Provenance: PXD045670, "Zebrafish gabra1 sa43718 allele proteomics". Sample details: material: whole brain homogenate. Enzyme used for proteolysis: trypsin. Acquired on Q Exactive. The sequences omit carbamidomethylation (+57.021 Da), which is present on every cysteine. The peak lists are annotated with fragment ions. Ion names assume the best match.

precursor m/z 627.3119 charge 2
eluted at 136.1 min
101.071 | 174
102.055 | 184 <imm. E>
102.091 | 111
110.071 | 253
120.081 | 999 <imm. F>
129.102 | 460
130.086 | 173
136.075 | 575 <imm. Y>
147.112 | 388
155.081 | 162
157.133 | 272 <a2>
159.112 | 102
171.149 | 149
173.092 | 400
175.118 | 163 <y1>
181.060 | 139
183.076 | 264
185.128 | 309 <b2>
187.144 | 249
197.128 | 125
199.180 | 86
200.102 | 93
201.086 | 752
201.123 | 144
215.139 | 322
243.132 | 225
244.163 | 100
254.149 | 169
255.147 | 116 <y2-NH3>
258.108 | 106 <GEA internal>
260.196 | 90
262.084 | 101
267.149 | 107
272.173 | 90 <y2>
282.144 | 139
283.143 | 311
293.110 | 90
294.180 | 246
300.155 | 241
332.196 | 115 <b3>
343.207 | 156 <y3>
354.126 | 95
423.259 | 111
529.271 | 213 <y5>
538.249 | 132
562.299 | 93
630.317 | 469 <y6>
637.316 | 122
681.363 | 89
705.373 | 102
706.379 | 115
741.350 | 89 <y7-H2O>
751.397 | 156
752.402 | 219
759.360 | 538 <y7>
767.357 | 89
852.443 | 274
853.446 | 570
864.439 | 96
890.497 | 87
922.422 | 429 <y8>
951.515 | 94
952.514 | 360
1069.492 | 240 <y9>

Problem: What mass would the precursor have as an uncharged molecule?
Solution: Evaluating 2 × (m/z − 1.00728) gives 1252.609 Da.

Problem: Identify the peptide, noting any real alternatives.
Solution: LAFYETGEAPR [confident, 99%]
Another precursor seems to contribute: EAVVTAQEYLK (2+, m/z 625.84): 147.112 is y1 | 201.086 is b2 | 260.196 is y2 | 300.155 is b3 | 423.259 is y3 | 751.397 is y6 | 852.443 is y7 | 951.515 is y8